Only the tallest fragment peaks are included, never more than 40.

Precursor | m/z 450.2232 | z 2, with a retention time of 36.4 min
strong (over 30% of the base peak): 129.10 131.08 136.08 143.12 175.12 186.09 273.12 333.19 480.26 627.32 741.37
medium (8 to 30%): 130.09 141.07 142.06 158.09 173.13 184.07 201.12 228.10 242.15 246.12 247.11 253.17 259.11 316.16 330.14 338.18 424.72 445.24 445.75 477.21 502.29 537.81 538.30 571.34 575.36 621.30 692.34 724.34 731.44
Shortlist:
#1 [Carbamidomethyl]-TNFFGTR, 85%
#2 another sequence or form, 15%
Matched intensity: 44%; Bonds covered: 5 of 6; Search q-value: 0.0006; Source protein: Carbonyl reductase [NADPH] 1 (CBR1, P16152); Neutral mass: 898.432 Da
Ions assigned: 333.19 y3; 627.32 y5; 175.12 y1; 480.26 y4; 131.08 a1; 741.37 y6; 273.12 b2; 724.34 y6-NH3; 158.09 y1-NH3; 316.16 y3-NH3

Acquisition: The sample originates from Homo sapiens. Digestion protease: trypsin. Spectra were recorded on Q Exactive using HCD fragmentation.